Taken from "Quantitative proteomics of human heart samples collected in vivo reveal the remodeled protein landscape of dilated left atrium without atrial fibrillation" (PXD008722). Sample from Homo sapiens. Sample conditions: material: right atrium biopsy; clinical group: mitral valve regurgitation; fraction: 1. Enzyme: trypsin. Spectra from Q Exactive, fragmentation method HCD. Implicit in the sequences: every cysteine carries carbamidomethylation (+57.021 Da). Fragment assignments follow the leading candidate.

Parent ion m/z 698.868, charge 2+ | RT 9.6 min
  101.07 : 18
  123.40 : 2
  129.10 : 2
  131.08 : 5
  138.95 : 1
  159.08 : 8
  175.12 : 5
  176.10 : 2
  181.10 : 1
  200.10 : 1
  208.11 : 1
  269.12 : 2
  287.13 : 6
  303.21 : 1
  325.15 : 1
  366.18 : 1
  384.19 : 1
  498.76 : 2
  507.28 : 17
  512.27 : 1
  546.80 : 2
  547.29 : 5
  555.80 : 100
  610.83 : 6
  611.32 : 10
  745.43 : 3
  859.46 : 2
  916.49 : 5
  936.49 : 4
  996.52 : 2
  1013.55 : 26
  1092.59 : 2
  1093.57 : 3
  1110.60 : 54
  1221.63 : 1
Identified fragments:
m/z 175.12: y(1) +R
m/z 303.21: y(2) +K
m/z 745.43: y(6)
m/z 859.46: y(7) +N
m/z 916.49: y(8) +G
m/z 1013.55: y(9) +P
m/z 507.28: y(9)++
m/z 1110.60: y(10) +P
m/z 555.80: y(10)++
m/z 159.08: b(2) +SA
m/z 287.13: b(3) +Q
m/z 384.19: b(4) +P
m/z 996.52: y(9)-NH3
m/z 498.76: y(9)-NH3++
m/z 1092.59: y(10)-H2O
m/z 1093.57: y(10)-NH3
m/z 546.80: y(10)-H2O++
m/z 547.29: y(10)-NH3++
m/z 1221.63: y(11)-NH3
m/z 610.83: y(11)-H2O++
m/z 611.32: y(11)-NH3++
m/z 269.12: b(3)-H2O
m/z 366.18: b(4)-H2O
m/z 131.08: a(2)
m/z 200.10: int AQ
m/z 101.07: Imm-Q
First choice: SAQPPGNSQNIKR [near certain]
PTMs: none; Formula: C57H97N21O20; Intensity explained: 95%; Cleavages seen: 8 of 12; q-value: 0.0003